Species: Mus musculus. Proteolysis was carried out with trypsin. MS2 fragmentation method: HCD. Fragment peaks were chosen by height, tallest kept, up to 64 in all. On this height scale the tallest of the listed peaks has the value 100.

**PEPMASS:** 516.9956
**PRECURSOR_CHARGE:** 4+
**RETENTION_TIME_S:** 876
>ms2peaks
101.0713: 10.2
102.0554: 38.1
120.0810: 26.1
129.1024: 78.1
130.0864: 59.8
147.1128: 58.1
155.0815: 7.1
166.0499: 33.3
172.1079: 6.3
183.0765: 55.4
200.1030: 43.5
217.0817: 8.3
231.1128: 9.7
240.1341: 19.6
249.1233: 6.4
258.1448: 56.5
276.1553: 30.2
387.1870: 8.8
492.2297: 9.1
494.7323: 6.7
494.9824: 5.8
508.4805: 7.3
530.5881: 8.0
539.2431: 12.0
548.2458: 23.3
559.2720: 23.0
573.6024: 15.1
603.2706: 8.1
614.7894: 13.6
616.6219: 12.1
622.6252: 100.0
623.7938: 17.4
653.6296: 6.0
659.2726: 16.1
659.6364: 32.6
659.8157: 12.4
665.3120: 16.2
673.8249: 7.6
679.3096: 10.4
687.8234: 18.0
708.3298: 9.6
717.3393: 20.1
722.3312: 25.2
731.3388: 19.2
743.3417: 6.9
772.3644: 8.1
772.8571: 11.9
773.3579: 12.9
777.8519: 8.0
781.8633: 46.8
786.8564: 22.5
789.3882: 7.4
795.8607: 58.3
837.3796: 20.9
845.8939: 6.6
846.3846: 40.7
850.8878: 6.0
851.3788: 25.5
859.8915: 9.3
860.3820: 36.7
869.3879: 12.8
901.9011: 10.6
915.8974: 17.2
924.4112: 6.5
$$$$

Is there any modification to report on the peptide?
No, none.

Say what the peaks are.
y1 +K 147.1128, y2 +E 276.1553, y4 +SE 492.2297, y9^2 539.2431, y10^2 +Q 603.2706, y11^2 +L 659.8157, y13^3 +RD 530.5881, y14^3 +E 573.6024, y15^3 +F 622.6252, y16^3 +Q 665.3120, b2 +AQ 200.1030, y1-H2O 129.1024, y1-NH3 130.0864, y2-H2O 258.1448, y3-H2O 387.1870, y12-H2O^2 708.3298, y14-H2O^2 850.8878, y14-NH3^2 851.3788, b2-NH3 183.0765, a2 172.1079, SE internal 217.0817, FERD internal 548.2458, immonium Q 101.0713, immonium E 102.0554, immonium F 120.0810

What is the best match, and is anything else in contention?
AQFERDLQGRDEQSEEK (very high, 99%)